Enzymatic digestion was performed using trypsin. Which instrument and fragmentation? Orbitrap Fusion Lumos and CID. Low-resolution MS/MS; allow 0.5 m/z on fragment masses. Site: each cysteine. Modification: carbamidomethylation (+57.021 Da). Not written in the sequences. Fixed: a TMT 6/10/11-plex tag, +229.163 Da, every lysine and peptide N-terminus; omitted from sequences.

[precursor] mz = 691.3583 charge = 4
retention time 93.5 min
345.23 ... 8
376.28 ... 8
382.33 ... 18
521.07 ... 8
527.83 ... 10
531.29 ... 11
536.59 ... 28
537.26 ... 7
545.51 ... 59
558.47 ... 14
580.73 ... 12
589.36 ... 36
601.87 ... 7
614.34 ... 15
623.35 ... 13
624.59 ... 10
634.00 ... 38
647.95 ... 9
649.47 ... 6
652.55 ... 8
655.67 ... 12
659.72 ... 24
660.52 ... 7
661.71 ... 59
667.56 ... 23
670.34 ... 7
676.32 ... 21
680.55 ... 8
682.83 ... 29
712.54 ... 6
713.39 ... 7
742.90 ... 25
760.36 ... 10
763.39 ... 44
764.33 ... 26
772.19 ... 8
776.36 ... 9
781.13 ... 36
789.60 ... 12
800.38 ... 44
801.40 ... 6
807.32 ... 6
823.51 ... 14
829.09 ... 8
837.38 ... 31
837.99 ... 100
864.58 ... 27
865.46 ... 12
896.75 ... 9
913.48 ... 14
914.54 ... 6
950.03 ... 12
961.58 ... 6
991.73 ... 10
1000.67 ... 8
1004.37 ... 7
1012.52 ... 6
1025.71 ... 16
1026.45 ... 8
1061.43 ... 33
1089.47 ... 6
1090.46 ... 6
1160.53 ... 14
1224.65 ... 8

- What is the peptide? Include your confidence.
  1. AANQVEETLHTHLPQTPETNFR, 99%

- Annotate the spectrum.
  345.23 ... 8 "unassigned"
376.28 ... 8 "unassigned"
382.33 ... 18 "y6^2"
521.07 ... 8 "unassigned"
527.83 ... 10 "unassigned"
531.29 ... 11 "unassigned"
536.59 ... 28 "unassigned"
537.26 ... 7 "y4"
545.51 ... 59 "y9^2"
558.47 ... 14 "unassigned"
580.73 ... 12 "unassigned"
589.36 ... 36 "unassigned"
601.87 ... 7 "y10^2"
614.34 ... 15 "b4"
623.35 ... 13 "unassigned"
624.59 ... 10 "unassigned"
634.00 ... 38 "b15^3"
647.95 ... 9 "unassigned"
649.47 ... 6 "unassigned"
652.55 ... 8 "unassigned"
655.67 ... 12 "unassigned"
659.72 ... 24 "unassigned"
660.52 ... 7 "unassigned"
661.71 ... 59 "unassigned"
667.56 ... 23 "b16^3"
670.34 ... 7 "y11^2"
676.32 ... 21 "unassigned"
680.55 ... 8 "unassigned"
682.83 ... 29 "unassigned"
712.54 ... 6 "unassigned"
713.39 ... 7 "b5"
742.90 ... 25 "b18^3"
760.36 ... 10 "unassigned"
763.39 ... 44 "y6"
764.33 ... 26 "y6 13C"
772.19 ... 8 "unassigned"
776.36 ... 9 "unassigned"
781.13 ... 36 "b12^2"
789.60 ... 12 "y13^2"
800.38 ... 44 "unassigned"
801.40 ... 6 "unassigned"
807.32 ... 6 "unassigned"
823.51 ... 14 "unassigned"
829.09 ... 8 "unassigned"
837.38 ... 31 "b13^2"
837.99 ... 100 "unassigned"
864.58 ... 27 "y7"
865.46 ... 12 "y7 13C"
896.75 ... 9 "y15^2"
913.48 ... 14 "unassigned"
914.54 ... 6 "unassigned"
950.03 ... 12 "b15^2"
961.58 ... 6 "unassigned"
991.73 ... 10 "b16-H2O^2"
1000.67 ... 8 "b16^2"
1004.37 ... 7 "unassigned"
1012.52 ... 6 "unassigned"
1025.71 ... 16 "y17^2"
1026.45 ... 8 "unassigned"
1061.43 ... 33 "unassigned"
1089.47 ... 6 "y9"
1090.46 ... 6 "unassigned"
1160.53 ... 14 "unassigned"
1224.65 ... 8 "unassigned"